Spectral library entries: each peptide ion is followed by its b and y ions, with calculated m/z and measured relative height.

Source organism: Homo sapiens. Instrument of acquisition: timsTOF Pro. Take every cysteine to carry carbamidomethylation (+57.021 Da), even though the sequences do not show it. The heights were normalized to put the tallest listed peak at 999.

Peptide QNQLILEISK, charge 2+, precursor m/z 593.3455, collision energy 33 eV
234.145 793 y2
347.229 793 y3
371.167 690 b3
476.271 999 y4
589.356 886 y5
597.336 494 b5
702.440 700 y6
710.420 937 b6
815.524 536 y7
839.462 783 b7
943.582 773 y8

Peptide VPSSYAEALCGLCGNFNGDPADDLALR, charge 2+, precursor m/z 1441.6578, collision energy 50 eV
587.351 508 y5
605.293 641 b6
702.378 658 y6
734.336 999 b7
805.373 907 b8
870.468 558 y8
918.457 475 b9
1042.516 533 y10
1078.487 433 b10
1248.593 75 b12
1634.723 450 y15

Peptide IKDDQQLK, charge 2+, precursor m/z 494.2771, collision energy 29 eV
388.255 510 y3
472.240 369 b4
516.314 153 y4
600.299 37 b5
631.341 597 y5
728.357 999 b6
746.368 381 y6
841.441 373 b7
874.463 253 y7

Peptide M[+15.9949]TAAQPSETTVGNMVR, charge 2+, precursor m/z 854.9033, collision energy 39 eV
320.127 798 b3
519.223 865 b5
576.292 831 y5
675.361 680 y6
877.456 311 y8
1006.499 999 y9
1093.531 714 y10
1190.583 672 y11
1460.716 495 y14

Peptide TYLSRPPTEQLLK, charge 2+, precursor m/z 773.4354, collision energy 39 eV
373.281 434 y3
378.202 743 b3
501.340 651 y4
621.336 999 b5
630.382 449 y5
718.388 155 b6
828.483 511 y7
916.489 310 b8
925.535 434 y8
1045.531 449 b9
1168.668 403 y10
1173.590 635 b10
1286.674 612 b11
1399.758 589 b12

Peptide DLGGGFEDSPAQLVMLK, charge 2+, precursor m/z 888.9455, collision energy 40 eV
286.140 699 b3
343.161 974 b4
391.237 699 y3
603.390 691 y5
676.294 691 b7
878.353 500 b9
899.538 999 y8
986.570 191 y9
1174.501 341 b12
1377.708 208 y12